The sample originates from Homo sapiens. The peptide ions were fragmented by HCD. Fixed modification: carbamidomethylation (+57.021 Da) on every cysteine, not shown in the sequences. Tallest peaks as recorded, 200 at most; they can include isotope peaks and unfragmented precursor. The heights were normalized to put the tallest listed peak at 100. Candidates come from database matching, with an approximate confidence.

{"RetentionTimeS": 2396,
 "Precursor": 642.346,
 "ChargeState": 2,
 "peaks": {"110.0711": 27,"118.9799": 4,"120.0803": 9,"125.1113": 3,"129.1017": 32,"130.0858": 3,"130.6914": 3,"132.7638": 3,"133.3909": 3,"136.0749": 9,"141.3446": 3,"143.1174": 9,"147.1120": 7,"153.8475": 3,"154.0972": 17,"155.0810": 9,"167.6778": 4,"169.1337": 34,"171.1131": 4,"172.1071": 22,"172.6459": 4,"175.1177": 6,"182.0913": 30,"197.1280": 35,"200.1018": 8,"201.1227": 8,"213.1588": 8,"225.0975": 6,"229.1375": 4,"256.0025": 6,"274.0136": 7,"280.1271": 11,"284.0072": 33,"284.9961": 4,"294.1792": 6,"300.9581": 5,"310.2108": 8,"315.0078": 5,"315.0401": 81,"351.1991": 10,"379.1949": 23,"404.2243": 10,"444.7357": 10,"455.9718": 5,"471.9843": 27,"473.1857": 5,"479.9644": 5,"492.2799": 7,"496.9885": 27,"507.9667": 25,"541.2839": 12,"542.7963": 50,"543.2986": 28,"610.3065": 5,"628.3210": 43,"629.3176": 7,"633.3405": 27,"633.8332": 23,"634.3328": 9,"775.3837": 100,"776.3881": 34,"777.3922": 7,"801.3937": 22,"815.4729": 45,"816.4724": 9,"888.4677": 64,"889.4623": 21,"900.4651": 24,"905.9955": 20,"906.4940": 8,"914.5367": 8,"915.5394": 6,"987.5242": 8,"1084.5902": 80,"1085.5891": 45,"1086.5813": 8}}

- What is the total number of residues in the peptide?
  Residues: 12.

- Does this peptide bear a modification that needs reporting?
  None to report.

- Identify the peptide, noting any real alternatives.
  * QAPVIFSHSAAR (almost certain)

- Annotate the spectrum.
  175.1177,y1
404.2243,y4
541.2839,y5
628.3210,y6
775.3837,y7
888.4677,y8
444.7357,y8^2
987.5242,y9
1084.5902,y10
542.7963,y10^2
200.1018,b2
610.3065,y6-H2O
182.0913,b2-H2O
280.1271,b3-NH3
379.1949,b4-NH3
492.2799,b5-NH3
172.1071,a2
633.3405,p-H2O^2
633.8332,p-NH3^2
169.1337,internal PV-CO
197.1280,internal PV
213.1588,internal VI
225.0975,internal SH
310.2108,internal PVI
110.0711,Imm-H
120.0803,Imm-F
543.2986,y10^2 isotope
634.3328,p-NH3^2 isotope
776.3881,y7 isotope
777.3922,y7 2nd isotope
1085.5891,y10 isotope